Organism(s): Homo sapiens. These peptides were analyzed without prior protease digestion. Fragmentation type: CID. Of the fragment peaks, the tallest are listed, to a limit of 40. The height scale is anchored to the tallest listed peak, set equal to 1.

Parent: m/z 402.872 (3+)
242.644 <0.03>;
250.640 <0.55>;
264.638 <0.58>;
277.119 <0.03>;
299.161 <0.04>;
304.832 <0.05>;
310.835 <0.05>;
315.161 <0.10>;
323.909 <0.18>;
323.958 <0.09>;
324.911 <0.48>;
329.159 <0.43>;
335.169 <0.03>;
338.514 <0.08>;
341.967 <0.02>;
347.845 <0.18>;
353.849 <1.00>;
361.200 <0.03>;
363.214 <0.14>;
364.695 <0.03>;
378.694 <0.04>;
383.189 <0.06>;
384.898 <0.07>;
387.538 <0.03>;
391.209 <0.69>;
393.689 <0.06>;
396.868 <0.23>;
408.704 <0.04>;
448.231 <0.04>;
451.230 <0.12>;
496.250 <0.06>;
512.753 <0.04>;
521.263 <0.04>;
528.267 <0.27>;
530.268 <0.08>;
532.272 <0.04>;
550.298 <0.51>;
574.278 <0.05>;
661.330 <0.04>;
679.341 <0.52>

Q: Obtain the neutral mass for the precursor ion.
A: It comes to 1205.594 Da, via (m/z − 1.00728) × 3.

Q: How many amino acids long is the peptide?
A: Residues: 9.

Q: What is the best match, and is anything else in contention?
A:
* RSFHEVREF, 99%

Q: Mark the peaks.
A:
  264.638 b4++
  277.119 y2-H2O
  329.159 b5++
  363.214 a3
  378.694 b6++
  391.209 b3
  396.868 parent-H2O+++
  408.704 y6++
  448.231 b7-NH3++
  451.230 y3
  512.753 b8-NH3++
  521.263 b8++
  528.267 b4
  550.298 y4
  661.330 y5-H2O
  679.341 y5

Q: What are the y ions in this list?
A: y3, y4, y5 and y6.

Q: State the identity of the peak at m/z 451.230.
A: You are looking at y3 at m/z 451.230, which corresponds to the last 3 residues (REF), charge 1+.

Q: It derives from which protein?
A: GTP-binding protein Rit1 (RIT1, Q92963), residues 106 to 114.